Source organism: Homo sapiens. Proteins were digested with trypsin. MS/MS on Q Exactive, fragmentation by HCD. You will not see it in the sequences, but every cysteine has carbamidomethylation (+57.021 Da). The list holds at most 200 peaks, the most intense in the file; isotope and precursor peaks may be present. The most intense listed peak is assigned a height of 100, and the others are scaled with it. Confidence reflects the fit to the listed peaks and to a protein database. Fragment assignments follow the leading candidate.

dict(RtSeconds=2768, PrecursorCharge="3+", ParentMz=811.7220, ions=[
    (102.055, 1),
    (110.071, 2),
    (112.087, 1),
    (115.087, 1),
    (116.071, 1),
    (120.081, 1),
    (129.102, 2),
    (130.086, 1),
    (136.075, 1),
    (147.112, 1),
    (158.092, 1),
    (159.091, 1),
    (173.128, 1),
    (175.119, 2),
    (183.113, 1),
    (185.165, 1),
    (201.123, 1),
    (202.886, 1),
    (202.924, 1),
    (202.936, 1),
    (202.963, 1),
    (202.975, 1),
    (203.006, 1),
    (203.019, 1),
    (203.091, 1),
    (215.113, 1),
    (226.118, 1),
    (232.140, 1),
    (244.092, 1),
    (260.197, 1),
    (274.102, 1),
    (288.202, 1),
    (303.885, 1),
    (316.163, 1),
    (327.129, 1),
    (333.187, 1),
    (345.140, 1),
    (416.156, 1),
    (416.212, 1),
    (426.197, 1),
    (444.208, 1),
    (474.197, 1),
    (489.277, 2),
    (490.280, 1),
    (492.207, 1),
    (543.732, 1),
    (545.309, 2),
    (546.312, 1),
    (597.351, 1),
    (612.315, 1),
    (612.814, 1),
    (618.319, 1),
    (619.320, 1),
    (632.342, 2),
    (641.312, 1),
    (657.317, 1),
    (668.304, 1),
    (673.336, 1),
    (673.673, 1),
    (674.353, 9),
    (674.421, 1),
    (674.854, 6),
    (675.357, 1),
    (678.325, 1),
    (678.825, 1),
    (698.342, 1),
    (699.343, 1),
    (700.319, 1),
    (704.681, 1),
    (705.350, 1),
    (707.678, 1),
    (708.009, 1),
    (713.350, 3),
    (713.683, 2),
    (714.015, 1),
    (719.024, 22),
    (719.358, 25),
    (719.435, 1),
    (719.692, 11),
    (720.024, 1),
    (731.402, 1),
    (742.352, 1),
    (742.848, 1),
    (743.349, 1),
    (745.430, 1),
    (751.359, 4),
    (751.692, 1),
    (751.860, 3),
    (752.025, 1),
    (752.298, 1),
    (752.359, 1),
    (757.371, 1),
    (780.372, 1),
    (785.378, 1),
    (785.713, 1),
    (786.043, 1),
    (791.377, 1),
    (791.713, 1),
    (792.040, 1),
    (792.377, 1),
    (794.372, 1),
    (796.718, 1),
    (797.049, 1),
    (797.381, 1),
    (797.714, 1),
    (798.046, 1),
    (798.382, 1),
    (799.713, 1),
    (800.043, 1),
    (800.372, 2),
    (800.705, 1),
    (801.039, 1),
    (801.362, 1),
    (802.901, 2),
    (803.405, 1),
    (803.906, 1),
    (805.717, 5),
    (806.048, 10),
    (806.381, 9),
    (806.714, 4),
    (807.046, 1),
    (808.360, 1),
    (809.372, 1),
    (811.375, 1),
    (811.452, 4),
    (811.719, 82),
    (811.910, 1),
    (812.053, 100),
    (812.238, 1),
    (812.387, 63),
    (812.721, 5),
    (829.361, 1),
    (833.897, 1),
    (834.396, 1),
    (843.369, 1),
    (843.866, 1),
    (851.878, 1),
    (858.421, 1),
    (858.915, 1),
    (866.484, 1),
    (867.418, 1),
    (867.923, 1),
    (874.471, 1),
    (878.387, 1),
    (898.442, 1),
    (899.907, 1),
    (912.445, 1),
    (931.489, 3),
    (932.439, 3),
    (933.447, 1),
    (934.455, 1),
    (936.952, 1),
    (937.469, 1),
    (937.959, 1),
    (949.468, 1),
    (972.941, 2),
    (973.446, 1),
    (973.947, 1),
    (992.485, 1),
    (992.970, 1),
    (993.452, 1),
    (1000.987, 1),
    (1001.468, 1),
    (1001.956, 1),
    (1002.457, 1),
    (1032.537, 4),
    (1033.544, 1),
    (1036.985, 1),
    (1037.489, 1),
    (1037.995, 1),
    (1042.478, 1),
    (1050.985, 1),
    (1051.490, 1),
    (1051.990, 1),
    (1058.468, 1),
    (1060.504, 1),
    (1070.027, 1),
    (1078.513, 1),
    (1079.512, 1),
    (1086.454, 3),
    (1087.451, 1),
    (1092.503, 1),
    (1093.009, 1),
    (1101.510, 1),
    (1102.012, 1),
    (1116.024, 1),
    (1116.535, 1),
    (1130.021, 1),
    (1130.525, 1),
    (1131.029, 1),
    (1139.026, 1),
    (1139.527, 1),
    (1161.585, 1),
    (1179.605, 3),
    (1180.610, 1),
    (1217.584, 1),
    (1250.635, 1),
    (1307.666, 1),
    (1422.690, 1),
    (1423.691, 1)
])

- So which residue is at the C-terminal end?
  Arginine, R.

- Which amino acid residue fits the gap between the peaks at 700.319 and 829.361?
  The spacing comes out at 129.042. That corresponds to glutamate (E), residue mass 129.043.

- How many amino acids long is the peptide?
  19 residues long.

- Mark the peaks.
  {"175.119": "y1 +R", "232.140": "y2 +G", "333.187": "y3 +T", "489.277": "y5 +GV", "618.319": "y6 +E", "731.402": "y7 +I", "949.468": "y8 +W[Dioxidation]", "1078.513": "y9 +E", "674.353": "y11++ +LR", "802.901": "y13++ +QE", "867.418": "y14++ +E", "673.336": "y16+++ +QR", "719.024": "y17+++ +H", "757.371": "y18+++ +D", "416.156": "b3 +YDH", "700.319": "b5 +QR", "829.361": "b6 +E", "1086.454": "b8 +QE", "543.732": "b8++", "678.325": "b10++ +LR", "742.848": "b11++ +E", "851.878": "b12++ +W[Dioxidation]", "972.941": "b14++ +IE", "1050.985": "b16++ +GV", "1101.510": "b17++ +T", "1130.021": "b18++ +G", "158.092": "y1-NH3", "215.113": "y2-NH3", "316.163": "y3-NH3", "932.439": "y8-NH3", "1060.504": "y9-H2O", "1217.584": "y10-NH3", "858.421": "y14-H2O++", "936.952": "y15-NH3++", "1000.987": "y16-NH3++", "843.369": "b12-NH3++", "899.907": "b13-NH3++", "1042.478": "b16-NH3++", "1092.503": "b17-H2O++", "801.362": "a6", "1058.468": "a8", "805.717": "precursor-H2O+++", "806.048": "precursor-NH3+++", "811.719": "precursor+++", "173.128": "int. VT-CO", "183.113": "int. VT-H2O", "201.123": "int. VT", "102.055": "Imm-E", "110.071": "Imm-H", "112.087": "Imm-R-NH3", "136.075": "Imm-Y", "159.091": "Imm-W", "490.280": "y5 isotope", "619.320": "y6 isotope", "673.673": "y16+++ isotope", "674.854": "y11++ isotope", "675.357": "y11++ 2nd isotope", "678.825": "b10++ isotope", "719.358": "y17+++ isotope", "719.692": "y17+++ 2nd isotope", "720.024": "y17+++ 3rd isotope", "743.349": "b11++ isotope", "803.405": "y13++ isotope", "803.906": "y13++ 2nd isotope", "806.381": "precursor-NH3+++ isotope", "806.714": "precursor-NH3+++ 2nd isotope", "807.046": "precursor-NH3+++ 3rd isotope", "812.053": "precursor+++ isotope", "812.387": "precursor+++ 2nd isotope", "812.721": "precursor+++ 3rd isotope", "843.866": "b12-NH3++ isotope", "858.915": "y14-H2O++ isotope", "867.923": "y14++ isotope", "933.447": "y8-NH3 isotope", "934.455": "y8-NH3 2nd isotope", "973.446": "b14++ isotope", "973.947": "b14++ 2nd isotope", "1051.490": "b16++ isotope", "1051.990": "b16++ 2nd isotope", "1079.512": "y9 isotope", "1087.451": "b8 isotope", "1093.009": "b17-H2O++ isotope", "1102.012": "b17++ isotope", "1130.525": "b18++ isotope", "1131.029": "b18++ 2nd isotope"}

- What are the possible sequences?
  {"YDHQREQELREW[Dioxidation]IEGVTGR": "90%"}